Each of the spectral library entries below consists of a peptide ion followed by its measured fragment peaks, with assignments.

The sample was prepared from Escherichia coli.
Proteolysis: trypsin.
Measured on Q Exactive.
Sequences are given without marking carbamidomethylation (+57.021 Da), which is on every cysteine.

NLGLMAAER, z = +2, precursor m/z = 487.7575
(70.066, 15)
(72.081, 13)
(84.045, 6) (imm E-H2O)
(84.081, 10)
(86.097, 92) (imm L/I)
(87.056, 8) (a1)
(88.040, 31)
(101.071, 5)
(102.055, 9) (imm E)
(104.053, 7) (imm M)
(110.071, 8)
(120.081, 5)
(129.102, 11)
(130.086, 7)
(141.102, 7)
(143.118, 4)
(147.113, 10)
(155.118, 14)
(158.092, 4) (y1-NH3)
(159.092, 4)
(175.119, 21) (y1)
(183.113, 20)
(193.097, 5)
(200.139, 100) (a2)
(211.108, 7) (b2-NH3)
(217.134, 3)
(221.104, 6)
(228.134, 34) (b2)
(249.098, 11)
(258.145, 4)
(267.109, 7)
(276.156, 4)
(285.156, 15) (b3)
(358.171, 3) (y3-NH3)
(375.199, 3) (y3)
(446.235, 12) (y4)
(577.275, 23) (y5)
(690.363, 7) (y6)
(747.381, 51) (y7)
(870.456, 8)
Match probability: 99%

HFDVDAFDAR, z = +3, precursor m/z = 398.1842
(84.045, 5)
(84.081, 5)
(86.097, 19)
(88.040, 32) (imm D)
(101.071, 4)
(103.055, 3)
(110.072, 33) (imm H)
(112.087, 3) (imm R-NH3)
(113.071, 4)
(114.067, 4)
(115.087, 3)
(116.071, 3)
(120.081, 100) (imm F)
(129.102, 3)
(130.086, 4)
(136.075, 3)
(141.065, 7)
(147.113, 7)
(158.092, 8) (y1-NH3)
(159.076, 7) (internal-DA-CO)
(175.119, 20) (y1)
(187.071, 4) (internal-DA)
(191.118, 6)
(211.116, 3)
(229.130, 6) (y2-NH3)
(234.145, 3)
(235.148, 4)
(246.156, 71) (y2)
(257.139, 10) (a2)
(263.103, 5) (internal-FD)
(285.134, 16) (b2)
(361.183, 37) (y3)
(382.151, 10) (b3-H2O)
(400.161, 20) (b3)
(471.238, 4) (a4)
(499.230, 13) (b4)
(508.251, 13) (y4)
(579.287, 6) (y5)
(614.256, 14) (b5)
(685.293, 5) (b6)
Match probability: 99%

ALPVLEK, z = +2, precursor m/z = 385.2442
(69.381, 2)
(70.066, 53) (imm P)
(72.081, 2) (imm V)
(84.081, 8) (imm K-NH3)
(86.097, 91) (imm L/I)
(129.102, 9) (y1-H2O)
(130.086, 5) (y1-NH3)
(147.113, 17) (y1)
(157.133, 100) (a2)
(169.133, 23) (internal-PV-CO)
(185.128, 19) (b2)
(197.128, 29) (internal-PV)
(203.012, 1)
(213.160, 1) (internal-VL)
(240.134, 1)
(243.134, 4) (internal-LE)
(258.145, 5) (y2-H2O)
(276.154, 7) (y2)
(293.687, 1)
(310.211, 10) (internal-LPV)
(389.239, 20) (y3)
(439.254, 7) (internal-PVLE)
(457.267, 2)
(488.305, 8) (y4)
(585.360, 24) (y5)
Match probability: 99%